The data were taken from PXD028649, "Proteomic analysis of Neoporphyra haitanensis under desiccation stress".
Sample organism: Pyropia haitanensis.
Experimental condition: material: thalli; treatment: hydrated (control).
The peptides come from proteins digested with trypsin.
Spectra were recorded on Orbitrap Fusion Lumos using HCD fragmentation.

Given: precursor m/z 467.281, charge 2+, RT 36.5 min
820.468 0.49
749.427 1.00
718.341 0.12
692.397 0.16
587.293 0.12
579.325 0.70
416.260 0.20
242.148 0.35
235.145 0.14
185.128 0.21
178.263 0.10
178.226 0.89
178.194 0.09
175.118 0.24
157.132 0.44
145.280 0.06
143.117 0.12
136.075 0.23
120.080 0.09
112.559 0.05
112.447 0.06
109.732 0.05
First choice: LAGLYALGR (very strong)
Theoretical neutral mass: 932.5444 Da
Intensity explained: 68%
Observed mass: 932.547 Da
Order taken from the database: A6-G8
Fragment ions:
820.468 0.49 "y8"
749.427 1.00 "y7"
718.341 0.12 "unassigned"
692.397 0.16 "y6"
587.293 0.12 "unassigned"
579.325 0.70 "y5"
416.260 0.20 "y4"
242.148 0.35 "b3"
235.145 0.14 "unassigned"
185.128 0.21 "b2"
178.263 0.10 "unassigned"
178.226 0.89 "unassigned"
178.194 0.09 "unassigned"
175.118 0.24 "y1"
157.132 0.44 "a2"
145.280 0.06 "unassigned"
143.117 0.12 "unassigned"
136.075 0.23 "immonium Y"
120.080 0.09 "unassigned"
112.559 0.05 "unassigned"
112.447 0.06 "unassigned"
109.732 0.05 "unassigned"